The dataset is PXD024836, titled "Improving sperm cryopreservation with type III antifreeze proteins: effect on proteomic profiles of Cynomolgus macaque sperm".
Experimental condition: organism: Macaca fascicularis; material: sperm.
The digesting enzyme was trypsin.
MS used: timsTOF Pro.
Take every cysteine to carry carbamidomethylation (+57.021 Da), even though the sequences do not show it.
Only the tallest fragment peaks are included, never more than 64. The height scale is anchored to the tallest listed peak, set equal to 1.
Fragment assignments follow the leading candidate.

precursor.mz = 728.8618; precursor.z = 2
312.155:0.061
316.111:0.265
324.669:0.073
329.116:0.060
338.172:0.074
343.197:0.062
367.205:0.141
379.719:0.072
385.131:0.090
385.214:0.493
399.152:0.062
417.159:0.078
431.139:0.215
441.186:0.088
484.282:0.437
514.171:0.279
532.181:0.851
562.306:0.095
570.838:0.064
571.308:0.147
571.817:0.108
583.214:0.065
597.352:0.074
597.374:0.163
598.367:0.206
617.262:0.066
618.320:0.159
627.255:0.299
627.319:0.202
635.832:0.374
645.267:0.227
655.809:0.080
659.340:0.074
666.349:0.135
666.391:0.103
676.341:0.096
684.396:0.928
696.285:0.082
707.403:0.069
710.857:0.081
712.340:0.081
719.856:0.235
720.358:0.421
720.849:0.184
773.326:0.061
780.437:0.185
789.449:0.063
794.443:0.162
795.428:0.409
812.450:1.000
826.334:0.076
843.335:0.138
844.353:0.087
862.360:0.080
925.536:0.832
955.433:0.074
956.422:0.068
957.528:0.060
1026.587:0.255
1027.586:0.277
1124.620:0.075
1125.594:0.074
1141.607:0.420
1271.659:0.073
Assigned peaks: 385.214 -> y3 +HTK | 484.282 -> y4 +V | 597.374 -> y5 +L | 684.396 -> y6 +S | 812.450 -> y7 +Q | 925.536 -> y8 +L | 1026.587 -> y9 +T | 1141.607 -> y10 +D | 571.308 -> y10 2+ | 635.832 -> y11 2+ +E | 316.111 -> b3 +DAE | 431.139 -> b4 +D | 532.181 -> b5 +T | 645.267 -> b6 +L | 773.326 -> b7 +Q | 655.809 -> b12 2+ | 367.205 -> y3-H2O | 666.391 -> y6-H2O | 794.443 -> y7-H2O | 795.428 -> y7-NH3 | 562.306 -> y10-H2O 2+ | 627.319 -> y11-NH3 2+ | 514.171 -> b5-H2O | 627.255 -> b6-H2O | 843.335 -> b8-NH3 | 955.433 -> b9-H2O | 956.422 -> b9-NH3 | 719.856 -> p-H2O 2+ | 720.358 -> p-NH3 2+ | 417.159 -> internal-AEDT | 1027.586 -> y9 13C
Top hit: DAEDTLQSLVHTK (prob. 99%)
Monoisotopic mass: 1455.7205 Da; Mass error: -7.9 ppm; Intensity explained: 77%; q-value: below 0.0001; Order not fixed by the main ion series: D1-A2, H11-T12